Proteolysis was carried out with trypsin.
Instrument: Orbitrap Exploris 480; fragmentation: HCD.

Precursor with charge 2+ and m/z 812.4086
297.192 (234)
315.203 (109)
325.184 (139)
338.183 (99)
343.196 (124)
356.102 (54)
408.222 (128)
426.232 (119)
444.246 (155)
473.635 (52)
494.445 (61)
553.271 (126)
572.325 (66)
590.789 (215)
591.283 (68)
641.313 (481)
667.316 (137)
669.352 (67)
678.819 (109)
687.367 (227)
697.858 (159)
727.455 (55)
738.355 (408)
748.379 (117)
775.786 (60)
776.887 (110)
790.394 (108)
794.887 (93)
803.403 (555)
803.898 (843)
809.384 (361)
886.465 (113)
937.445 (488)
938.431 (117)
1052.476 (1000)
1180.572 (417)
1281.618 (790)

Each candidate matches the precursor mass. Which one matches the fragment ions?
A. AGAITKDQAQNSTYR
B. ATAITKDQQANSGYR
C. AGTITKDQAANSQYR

AGTITKDQAANSQYR (C).

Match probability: 99%
Annotation: y2 338.183, y4 553.271, y5 667.316, y6 738.355, y7 809.384, y8 937.445, y9 1052.476, y10 1180.572, y10²⁺ 590.789, y11 1281.618, y11²⁺ 641.313, y12²⁺ 697.858, y13²⁺ 748.379, y14²⁺ 776.887, b4 343.196, b5 444.246, b7 687.367, b8²⁺ 408.222, b9 886.465, b4-H2O 325.184, b5-H2O 426.232, b7-H2O 669.352, a4 315.203, precursor-H2O²⁺ 803.403, precursor-NH3²⁺ 803.898